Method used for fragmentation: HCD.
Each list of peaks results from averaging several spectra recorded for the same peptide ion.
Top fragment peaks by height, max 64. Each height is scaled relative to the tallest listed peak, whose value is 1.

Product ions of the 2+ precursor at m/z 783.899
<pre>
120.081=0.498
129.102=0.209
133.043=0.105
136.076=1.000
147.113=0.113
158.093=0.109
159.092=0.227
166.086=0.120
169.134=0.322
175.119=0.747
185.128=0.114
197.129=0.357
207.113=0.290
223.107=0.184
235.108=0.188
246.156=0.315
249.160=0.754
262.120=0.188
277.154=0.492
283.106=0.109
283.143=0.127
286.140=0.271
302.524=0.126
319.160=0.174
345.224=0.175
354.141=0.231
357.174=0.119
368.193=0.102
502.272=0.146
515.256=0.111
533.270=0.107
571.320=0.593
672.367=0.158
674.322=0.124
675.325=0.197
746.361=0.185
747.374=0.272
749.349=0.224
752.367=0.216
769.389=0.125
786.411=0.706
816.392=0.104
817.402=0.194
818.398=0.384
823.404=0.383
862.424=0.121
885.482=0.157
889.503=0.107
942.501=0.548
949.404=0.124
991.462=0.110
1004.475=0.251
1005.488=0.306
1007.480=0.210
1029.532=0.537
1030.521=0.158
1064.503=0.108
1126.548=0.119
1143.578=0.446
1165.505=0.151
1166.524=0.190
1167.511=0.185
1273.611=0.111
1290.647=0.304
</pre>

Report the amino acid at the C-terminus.
R, that is, arginine.

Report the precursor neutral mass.
1565.783 Da, from (m/z − 1.00728) × 2.

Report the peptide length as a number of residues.
14 residues.

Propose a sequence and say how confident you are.
1. LYFNSGVNTPEAVR [confident]

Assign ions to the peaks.
immonium F (120.08) | immonium Y (136.08) | y1-NH3 (158.09) | y1 (175.12) | a2 (249.16) | internal FN (262.12) | b2 (277.15) | y3 (345.22) | y5 (571.32) | y6 (672.37) | y7-NH3 (769.39) | y7 (786.41) | y8 (885.48) | y9 (942.50) | y10 (1029.53) | y10 13C (1030.52) | y11-NH3 (1126.55) | y11 (1143.58) | y12-NH3 (1273.61) | y12 (1290.65)